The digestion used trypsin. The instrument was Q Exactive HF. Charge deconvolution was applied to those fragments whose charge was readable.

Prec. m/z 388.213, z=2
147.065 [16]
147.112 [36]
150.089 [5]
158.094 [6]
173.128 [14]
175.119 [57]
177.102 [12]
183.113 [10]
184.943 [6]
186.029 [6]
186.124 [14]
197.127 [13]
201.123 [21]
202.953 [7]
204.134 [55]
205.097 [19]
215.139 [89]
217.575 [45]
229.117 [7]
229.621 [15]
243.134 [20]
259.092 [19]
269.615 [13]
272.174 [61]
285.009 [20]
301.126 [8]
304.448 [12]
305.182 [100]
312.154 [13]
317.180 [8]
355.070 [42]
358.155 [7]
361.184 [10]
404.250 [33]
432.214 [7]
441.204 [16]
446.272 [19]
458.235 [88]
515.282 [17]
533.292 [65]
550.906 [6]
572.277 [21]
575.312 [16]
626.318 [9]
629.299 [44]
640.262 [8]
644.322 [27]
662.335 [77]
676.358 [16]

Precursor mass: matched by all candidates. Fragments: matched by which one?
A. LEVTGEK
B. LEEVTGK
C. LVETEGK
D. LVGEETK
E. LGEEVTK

Option B: LEEVTGK. The b and y ion matches total 4 for A, 7 for B, 3 for C, 2 for D and 2 for E.

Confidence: 0.99
Explained peaks:
147.112 → y1
173.128 → internal-VT-CO
183.113 → internal-VT-H2O
186.124 → y2-H2O
201.123 → internal-VT
204.134 → y2
215.139 → a2
229.117 → internal-EV
243.134 → b2
259.092 → internal-EE
305.182 → y3
404.250 → y4
515.282 → y5-H2O
533.292 → y5
644.322 → y6-H2O
662.335 → y6